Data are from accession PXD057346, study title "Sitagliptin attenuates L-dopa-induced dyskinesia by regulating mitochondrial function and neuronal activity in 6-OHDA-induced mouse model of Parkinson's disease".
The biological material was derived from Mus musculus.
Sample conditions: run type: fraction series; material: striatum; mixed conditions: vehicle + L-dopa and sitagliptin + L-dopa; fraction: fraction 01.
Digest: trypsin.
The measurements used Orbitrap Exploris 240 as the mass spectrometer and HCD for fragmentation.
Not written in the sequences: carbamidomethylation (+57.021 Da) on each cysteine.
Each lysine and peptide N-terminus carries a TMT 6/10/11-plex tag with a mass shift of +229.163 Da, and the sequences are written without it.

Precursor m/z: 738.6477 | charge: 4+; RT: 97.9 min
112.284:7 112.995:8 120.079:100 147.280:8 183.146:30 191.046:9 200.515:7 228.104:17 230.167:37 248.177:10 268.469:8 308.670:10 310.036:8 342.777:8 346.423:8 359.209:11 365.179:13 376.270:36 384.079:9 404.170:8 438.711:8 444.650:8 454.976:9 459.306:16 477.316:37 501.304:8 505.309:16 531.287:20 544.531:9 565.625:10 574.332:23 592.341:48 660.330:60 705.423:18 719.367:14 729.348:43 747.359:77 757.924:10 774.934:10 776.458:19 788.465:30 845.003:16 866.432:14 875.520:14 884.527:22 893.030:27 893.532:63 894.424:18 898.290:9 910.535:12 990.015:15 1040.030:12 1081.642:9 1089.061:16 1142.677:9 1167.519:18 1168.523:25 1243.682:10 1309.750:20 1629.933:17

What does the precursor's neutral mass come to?
Using (m/z − 1.00728) × 4, the mass is 2950.562 Da.

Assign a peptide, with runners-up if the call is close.
EATESFASDPILYRPVAVALDTK
P(correct): 99%

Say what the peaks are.
120.08 = Imm-F | 230.17 = cleaved tag | 359.21 = b(1) | 376.27 = y(1) | 459.31 = y(2)-H2O | 477.32 = y(2) | 531.29 = b(3) | 574.33 = y(3)-H2O | 592.34 = y(3) | 660.33 = b(4) | 705.42 = y(4) | 719.37 = a(5) | 729.35 = b(5)-H2O | 747.36 = b(5) | 776.46 = y(5) | 866.43 = a(6) | 875.52 = y(6) | 893.03 = y(14)^2 | 894.42 = b(6) | 1142.68 = y(9) | 1167.52 = b(9) | 1168.52 = b(9) iso1

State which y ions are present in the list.
y1, y2, y3, y4, y5, y6, y9 and y14.

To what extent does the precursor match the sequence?
Against the calculated m/z of 738.6587, the error is -14.9 ppm.

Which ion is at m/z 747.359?
m/z 747.359 is due to b(5), that is, the first 5 residues (EATES), charge 1+.